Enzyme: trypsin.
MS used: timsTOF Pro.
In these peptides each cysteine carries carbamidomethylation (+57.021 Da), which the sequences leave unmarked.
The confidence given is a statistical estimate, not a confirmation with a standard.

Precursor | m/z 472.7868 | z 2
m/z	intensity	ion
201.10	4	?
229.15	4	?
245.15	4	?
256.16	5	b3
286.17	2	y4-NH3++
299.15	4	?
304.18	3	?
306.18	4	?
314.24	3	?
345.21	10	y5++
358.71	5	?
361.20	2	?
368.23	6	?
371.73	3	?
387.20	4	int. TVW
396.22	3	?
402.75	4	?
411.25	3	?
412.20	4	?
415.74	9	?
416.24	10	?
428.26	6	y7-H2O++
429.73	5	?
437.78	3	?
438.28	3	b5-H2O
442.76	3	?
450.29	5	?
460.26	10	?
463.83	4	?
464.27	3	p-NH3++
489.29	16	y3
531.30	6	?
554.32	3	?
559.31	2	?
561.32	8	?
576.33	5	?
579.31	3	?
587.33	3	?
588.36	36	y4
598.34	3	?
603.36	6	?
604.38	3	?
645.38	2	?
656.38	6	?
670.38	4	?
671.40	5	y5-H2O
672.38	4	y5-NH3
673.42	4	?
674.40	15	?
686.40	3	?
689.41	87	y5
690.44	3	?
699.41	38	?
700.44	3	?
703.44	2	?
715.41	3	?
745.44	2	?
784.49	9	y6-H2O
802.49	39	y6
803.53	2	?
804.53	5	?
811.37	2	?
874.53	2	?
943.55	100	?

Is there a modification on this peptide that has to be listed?
No.

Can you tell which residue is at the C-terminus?
K (lysine).

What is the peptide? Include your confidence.
* AALTVWRK | probable